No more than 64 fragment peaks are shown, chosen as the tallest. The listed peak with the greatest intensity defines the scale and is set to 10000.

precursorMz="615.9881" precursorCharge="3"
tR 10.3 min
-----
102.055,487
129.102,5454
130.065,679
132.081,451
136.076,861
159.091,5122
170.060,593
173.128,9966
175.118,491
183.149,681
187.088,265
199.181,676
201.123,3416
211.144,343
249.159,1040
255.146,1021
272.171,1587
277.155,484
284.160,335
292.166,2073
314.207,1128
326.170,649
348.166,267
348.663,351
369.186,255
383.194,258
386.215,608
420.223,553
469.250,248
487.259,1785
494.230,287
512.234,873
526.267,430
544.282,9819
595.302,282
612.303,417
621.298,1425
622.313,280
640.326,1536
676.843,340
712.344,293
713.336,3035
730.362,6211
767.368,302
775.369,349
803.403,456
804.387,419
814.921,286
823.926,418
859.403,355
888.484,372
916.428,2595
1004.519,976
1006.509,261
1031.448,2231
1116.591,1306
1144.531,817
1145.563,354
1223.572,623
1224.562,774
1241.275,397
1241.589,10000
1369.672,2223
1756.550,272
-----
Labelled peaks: y11 at 1241.59, a2 at 173.13, y5 at 544.28, y6 at 730.36, imm(W) at 159.09, b2 at 201.12, y6-NH3 at 713.34, y8 at 916.43, y9 at 1031.45, y12 at 1369.67, internal YK at 292.17, y4 at 487.26, y2 at 272.17, y11++ at 621.30, b10 at 1116.59, b3 at 314.21, internal IY-CO at 249.16, y2-NH3 at 255.15, internal PLDGE at 512.23, imm(Y) at 136.08, y10 at 1144.53, y11-NH3 at 1224.56, internal PL-CO at 183.15, internal PLD at 326.17, y11-H2O at 1223.57, y3 at 386.22, y1 at 175.12, imm(E) at 102.06, internal IY at 277.16, y5-H2O at 526.27, y7 at 859.40, internal PL at 211.14, y6-H2O at 712.34, internal PLDG at 383.19, y3-NH3 at 369.19, y4-H2O at 469.25
Proposed peptide: SLIYKPLDGEWGTNPR (prob. 99%)
Modifications: none
Mass error: +0.2 ppm
Bond coverage: 14 of 15
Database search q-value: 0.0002
Neutral mass: 1844.942 Da

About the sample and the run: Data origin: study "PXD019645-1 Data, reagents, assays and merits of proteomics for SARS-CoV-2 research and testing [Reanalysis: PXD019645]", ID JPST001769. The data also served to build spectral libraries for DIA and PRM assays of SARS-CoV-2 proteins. The sample was digested using trypsin. Source instrument: Orbitrap Fusion Lumos.